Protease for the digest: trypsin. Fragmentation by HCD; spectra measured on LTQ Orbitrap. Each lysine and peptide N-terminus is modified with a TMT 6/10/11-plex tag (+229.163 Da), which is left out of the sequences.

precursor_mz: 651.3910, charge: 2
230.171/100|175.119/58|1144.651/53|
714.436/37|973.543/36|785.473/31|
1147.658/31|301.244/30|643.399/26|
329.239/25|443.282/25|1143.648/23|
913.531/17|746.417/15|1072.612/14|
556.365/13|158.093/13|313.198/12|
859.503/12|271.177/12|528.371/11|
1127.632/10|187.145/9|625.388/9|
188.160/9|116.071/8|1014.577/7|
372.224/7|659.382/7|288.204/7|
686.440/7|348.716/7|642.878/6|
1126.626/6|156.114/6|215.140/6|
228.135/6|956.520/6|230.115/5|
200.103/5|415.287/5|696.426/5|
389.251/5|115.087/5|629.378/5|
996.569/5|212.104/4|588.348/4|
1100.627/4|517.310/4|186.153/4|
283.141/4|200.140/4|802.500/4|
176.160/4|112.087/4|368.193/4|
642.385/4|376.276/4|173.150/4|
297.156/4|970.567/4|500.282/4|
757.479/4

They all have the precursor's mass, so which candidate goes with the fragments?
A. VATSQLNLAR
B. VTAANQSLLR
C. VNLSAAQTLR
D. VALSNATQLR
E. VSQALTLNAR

Option C: VNLSAAQTLR.

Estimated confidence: 0.99
Explained peaks: 112.087 -> immonium R-NH3; 158.093 -> y1-NH3; 175.119 -> y1; 187.145 -> int TL-CO; 200.103 -> int AQ; 200.140 -> int NL-CO; 212.104 -> int QT-H2O; 215.140 -> int TL; 228.135 -> int NL; 230.115 -> int QT; 230.171 -> intact tag; 271.177 -> y2-NH3; 288.204 -> y2; 301.244 -> a1; 329.239 -> b1; 372.224 -> y3-NH3; 389.251 -> y3; 415.287 -> a2; 443.282 -> b2; 500.282 -> y4-NH3; 517.310 -> y4; 528.371 -> a3; 556.365 -> b3; 588.348 -> y5; 625.388 -> b4-H2O; 642.385 -> p-H2O^2; 642.878 -> p-NH3^2; 643.399 -> b4; 659.382 -> y6; 686.440 -> a5; 696.426 -> b5-H2O; 714.436 -> b5; 746.417 -> y7; 757.479 -> a6; 785.473 -> b6; 859.503 -> y8; 913.531 -> b7; 956.520 -> y9-NH3; 973.543 -> y9; 996.569 -> b8-H2O; 1014.577 -> b8